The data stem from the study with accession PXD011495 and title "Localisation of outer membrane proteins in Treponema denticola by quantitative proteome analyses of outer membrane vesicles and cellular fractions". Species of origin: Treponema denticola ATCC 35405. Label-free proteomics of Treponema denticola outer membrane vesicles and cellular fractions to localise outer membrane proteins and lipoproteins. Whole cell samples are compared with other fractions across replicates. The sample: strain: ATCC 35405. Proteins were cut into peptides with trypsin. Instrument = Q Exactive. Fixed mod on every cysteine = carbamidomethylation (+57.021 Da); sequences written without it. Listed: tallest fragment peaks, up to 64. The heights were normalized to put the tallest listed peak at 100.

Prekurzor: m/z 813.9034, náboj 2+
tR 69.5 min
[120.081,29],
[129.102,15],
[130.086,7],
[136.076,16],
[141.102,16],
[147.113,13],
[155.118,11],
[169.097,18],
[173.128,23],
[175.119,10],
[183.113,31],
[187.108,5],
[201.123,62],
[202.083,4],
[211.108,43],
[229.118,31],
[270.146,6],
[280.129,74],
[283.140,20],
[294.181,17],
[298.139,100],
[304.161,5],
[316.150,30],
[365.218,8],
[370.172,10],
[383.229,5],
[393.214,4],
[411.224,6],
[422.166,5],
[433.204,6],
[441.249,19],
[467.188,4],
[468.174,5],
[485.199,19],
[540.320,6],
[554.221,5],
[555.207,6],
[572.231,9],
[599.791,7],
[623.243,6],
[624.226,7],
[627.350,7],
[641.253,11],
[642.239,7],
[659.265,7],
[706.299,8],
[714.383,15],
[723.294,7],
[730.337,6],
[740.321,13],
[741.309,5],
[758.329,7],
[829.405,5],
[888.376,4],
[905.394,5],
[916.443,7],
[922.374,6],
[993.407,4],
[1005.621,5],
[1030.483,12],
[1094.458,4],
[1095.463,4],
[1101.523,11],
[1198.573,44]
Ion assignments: 120.081: immonium F | 129.102: y1-H2O | 130.086: y1-NH3 | 141.102: internal-PA-CO | 147.113: y1 | 169.097: internal-PA | 187.108: internal-VS | 201.123: a2 | 202.083: internal-NS | 211.108: b2-H2O | 229.118: b2 | 283.140: internal-PAN | 294.181: y2 | 298.139: b3-H2O | 316.150: b3 | 370.172: internal-PANS | 411.224: b4-H2O | 441.249: y3 | 485.199: internal-PANSD | 540.320: y4 | 572.231: internal-PANSDS | 599.791: y11²⁺ | 627.350: y5 | 714.383: y6 | 829.405: y7 | 916.443: y8 | 1030.483: y9 | 1101.523: y10 | 1198.573: y11
Candidate: EVSIPANSDSSVFFK (confident, 99%)
Modified residues: none; Elemental formula: C73H111N17O25; Precursor mass error: -0.9 ppm; Explained intensity: 63%; Backbone bonds with an ion: 13 of 14; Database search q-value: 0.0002; Residues the ladder does not order: E1-V2